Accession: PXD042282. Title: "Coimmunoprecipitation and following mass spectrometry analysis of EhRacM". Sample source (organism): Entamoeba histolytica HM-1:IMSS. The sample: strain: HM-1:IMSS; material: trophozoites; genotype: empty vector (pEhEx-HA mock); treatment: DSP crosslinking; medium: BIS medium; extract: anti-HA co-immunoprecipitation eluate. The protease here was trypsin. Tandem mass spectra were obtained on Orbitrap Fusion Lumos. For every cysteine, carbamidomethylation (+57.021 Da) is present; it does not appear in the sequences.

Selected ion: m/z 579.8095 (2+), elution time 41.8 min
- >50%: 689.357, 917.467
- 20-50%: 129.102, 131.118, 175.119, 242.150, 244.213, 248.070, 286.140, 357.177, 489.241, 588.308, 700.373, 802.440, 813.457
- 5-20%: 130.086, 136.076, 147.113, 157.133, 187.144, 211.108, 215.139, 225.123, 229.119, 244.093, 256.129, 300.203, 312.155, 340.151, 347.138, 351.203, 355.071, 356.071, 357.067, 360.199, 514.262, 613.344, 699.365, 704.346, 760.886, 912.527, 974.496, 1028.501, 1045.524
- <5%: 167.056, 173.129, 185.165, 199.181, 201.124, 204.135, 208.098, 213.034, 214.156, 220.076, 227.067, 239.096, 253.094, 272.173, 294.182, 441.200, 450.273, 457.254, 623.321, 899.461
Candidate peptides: {"LQDLTVEANR": "confident"}
Chemical formula: C48H83N15O18; Monoisotopic mass: 1157.6041 Da; Share of listed intensity explained: 49%; Bonds covered: 8 of 9; Organism: Entamoeba histolytica; Order taken from the database: A8-N9
Interpreted peaks: 173.129 internal TV-CO; 175.119 y1; 187.144 internal LT-CO; 201.124 internal TV; 214.156 a2; 215.139 internal LT; 225.123 b2-NH3; 229.119 internal DL; 242.150 b2; 244.093 internal QD; 340.151 b3-NH3; 357.177 b3; 360.199 y3; 489.241 y4; 514.262 y9-H2O++; 588.308 y5; 689.357 y6; 802.440 y7; 899.461 y8-H2O; 917.467 y8; 1028.501 y9-NH3; 1045.524 y9